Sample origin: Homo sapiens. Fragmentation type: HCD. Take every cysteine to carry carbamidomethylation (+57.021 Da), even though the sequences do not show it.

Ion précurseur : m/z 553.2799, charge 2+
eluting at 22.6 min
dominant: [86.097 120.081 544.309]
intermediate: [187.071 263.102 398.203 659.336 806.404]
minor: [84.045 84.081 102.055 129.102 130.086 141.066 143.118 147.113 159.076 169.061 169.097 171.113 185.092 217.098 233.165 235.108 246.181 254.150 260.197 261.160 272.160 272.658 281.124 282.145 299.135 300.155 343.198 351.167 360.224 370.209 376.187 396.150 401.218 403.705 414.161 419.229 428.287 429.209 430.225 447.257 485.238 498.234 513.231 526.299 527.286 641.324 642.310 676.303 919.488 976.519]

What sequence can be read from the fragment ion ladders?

The precursor appears at m/z 553.2799 with charge 2+; its neutral mass is 1104.545 Da.

y fragments, read from the C-terminus, starting with one water and one proton (19.018):
y1 147.113: +128.095 = K
y2 246.181: +99.068 = V
y3 360.224: +114.043 = N
y4 447.257: +87.033 = S
y5 544.309: +97.052 = P
y6 659.336: +115.027 = D
y7 806.404: +147.068 = F
y8 919.488: +113.084 = L/I
Taking the last y ion from MH+ leaves 186.06 = a gap that could be W, or A + D, or E + G

b series | from N-terminus | start H+ (1.007):
b 187.071: +186.064 = a gap that could be W, or A + D, or E + G
b 300.155: +113.084 = L/I

From these steps alone: [186.064]LFDPSNVK. L stands for leucine or isoleucine, which have the same mass.

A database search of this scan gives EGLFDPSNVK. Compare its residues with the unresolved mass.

EG accounts for the 186.064 gap (calc. 186.064).
The peptide's calculated mass is 1104.545 Da.

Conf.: 99%
Matched peaks: 147.113 [y1] | 246.181 [y2] | 360.224 [y3] | 447.257 [y4] | 544.309 [y5] | 272.658 [y5²⁺] | 659.336 [y6] | 806.404 [y7] | 403.705 [y7²⁺] | 919.488 [y8] | 187.071 [b2] | 300.155 [b3] | 129.102 [y1-H2O] | 130.086 [y1-NH3] | 343.198 [y3-NH3] | 430.225 [y4-NH3] | 526.299 [y5-H2O] | 527.286 [y5-NH3] | 641.324 [y6-H2O] | 642.310 [y6-NH3] | 169.061 [b2-H2O] | 282.145 [b3-H2O] | 429.209 [b4-H2O] | 102.055 [a1] | 159.076 [a2] | 272.160 [a3] | 143.118 [int. GL-CO] | 171.113 [int. GL] | 185.092 [int. PS] | 233.165 [int. LF-CO] | 235.108 [int. FD-CO] | 261.160 [int. LF] | 263.102 [int. FD] | 281.124 [int. PSN-H2O] | 299.135 [int. PSN] | 376.187 [int. LFD] | 398.203 [int. PSNV] | 414.161 [int. DPSN] | 84.045 [E-H2O immonium] | 84.081 [K-NH3 immonium] | 86.097 [L/I immonium] | 120.081 [F immonium]